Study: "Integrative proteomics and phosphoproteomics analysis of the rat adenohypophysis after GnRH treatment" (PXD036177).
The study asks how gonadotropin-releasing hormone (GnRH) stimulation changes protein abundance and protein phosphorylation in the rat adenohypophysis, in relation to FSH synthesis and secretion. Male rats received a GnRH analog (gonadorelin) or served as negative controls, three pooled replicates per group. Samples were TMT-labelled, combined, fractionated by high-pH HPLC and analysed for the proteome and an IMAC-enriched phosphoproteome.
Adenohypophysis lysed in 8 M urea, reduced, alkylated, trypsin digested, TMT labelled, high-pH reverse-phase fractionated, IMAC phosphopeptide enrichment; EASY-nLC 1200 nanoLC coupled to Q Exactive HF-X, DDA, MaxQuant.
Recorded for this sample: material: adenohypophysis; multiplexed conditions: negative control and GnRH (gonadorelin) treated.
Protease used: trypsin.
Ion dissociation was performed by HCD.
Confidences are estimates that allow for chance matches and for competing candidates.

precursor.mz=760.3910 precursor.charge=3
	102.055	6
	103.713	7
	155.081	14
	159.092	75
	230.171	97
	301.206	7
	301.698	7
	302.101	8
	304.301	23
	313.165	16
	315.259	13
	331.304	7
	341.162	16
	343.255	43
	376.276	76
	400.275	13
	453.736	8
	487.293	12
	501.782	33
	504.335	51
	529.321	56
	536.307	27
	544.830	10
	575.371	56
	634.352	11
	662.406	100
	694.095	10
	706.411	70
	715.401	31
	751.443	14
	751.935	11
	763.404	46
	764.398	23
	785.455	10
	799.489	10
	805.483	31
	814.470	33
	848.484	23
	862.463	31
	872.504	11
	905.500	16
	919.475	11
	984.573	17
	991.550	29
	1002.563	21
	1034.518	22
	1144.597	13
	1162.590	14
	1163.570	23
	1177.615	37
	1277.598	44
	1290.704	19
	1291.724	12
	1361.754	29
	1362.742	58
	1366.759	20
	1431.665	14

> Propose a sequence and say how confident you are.
(tmt)-AWFEVGDENPGWSAQK(tmt), secure, 99%

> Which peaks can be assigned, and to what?
102.055: immonium E, 155.081: internal PG, 159.092: immonium W, 230.171: whole tag, 301.206: b1, 302.101: internal GDE, 341.162: internal PGW, 376.276: y1, 487.293: b2, 501.782: y7^2+, 504.335: y2, 575.371: y3, 634.352: b3, 662.406: y4, 763.404: b4, 848.484: y5, 862.463: b5, 905.500: y6, 919.475: b6, 1002.563: y7, 1034.518: b7, 1163.570: b8, 1277.598: b9, 1431.665: b11
Likely interfering peptide: (tmt)-LGEWVGLC(cam)K(tmt), 2+, precursor 760.44. Ions: 400.275: b2, 529.321: b3, 536.307: y2, 706.411: y4, 715.401: b4, 805.483: y5, 814.470: b5, 984.573: b7, 1144.597: b8